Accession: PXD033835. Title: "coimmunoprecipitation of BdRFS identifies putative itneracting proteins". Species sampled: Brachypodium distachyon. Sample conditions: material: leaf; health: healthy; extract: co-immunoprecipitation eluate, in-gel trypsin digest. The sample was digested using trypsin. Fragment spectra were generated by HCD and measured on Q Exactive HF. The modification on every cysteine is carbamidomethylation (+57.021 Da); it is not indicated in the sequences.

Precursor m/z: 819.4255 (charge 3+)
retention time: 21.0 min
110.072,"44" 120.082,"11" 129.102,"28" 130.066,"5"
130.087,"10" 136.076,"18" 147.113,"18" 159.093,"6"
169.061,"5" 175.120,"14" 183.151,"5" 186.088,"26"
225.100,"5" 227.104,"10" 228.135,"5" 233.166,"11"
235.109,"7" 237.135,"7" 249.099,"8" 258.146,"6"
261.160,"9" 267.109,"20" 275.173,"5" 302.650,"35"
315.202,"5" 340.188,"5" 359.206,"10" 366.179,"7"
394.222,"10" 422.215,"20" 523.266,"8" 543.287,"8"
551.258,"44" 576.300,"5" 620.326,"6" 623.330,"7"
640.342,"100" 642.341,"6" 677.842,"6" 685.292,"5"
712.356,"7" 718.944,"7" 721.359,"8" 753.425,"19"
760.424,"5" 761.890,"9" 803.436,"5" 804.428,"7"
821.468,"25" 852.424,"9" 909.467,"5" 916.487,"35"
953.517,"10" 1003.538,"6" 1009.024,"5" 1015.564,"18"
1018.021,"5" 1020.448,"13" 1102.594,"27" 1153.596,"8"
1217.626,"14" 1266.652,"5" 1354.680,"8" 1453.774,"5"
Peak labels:
y1 175.120
y3 359.206
y5 543.287
y6 640.342
y7 753.425
y8 916.487
y9 1015.564
y11++ 620.326
y17++ 953.517
y18++ 1018.021
b2 186.088
b4 422.215
b5 551.258
b9 1003.538
b10 1102.594
b11 1217.626
b12 1354.680
b12++ 677.842
b13++ 721.359
b15++ 852.424
y18-H2O++ 1009.024
b2-NH3 169.061
b13-H2O++ 712.356
b14-H2O++ 761.890
a4 394.222
a5 523.266
internal HS 225.100
internal EP 227.104
internal VH 237.135
internal HE-H2O 249.099
internal HE 267.109
internal PEI 340.188
internal VHE 366.179
imm. H 110.072
imm. Y 136.076
Putative peptide: ANVHEPEILVDHSVYLPPSPSR
ID confidence: secure, 99%
Mods: none
Monoisotopic mass: 2455.2496 Da
Backbone bonds with an ion: 14 of 21
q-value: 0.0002
Neutral mass: 2455.255 Da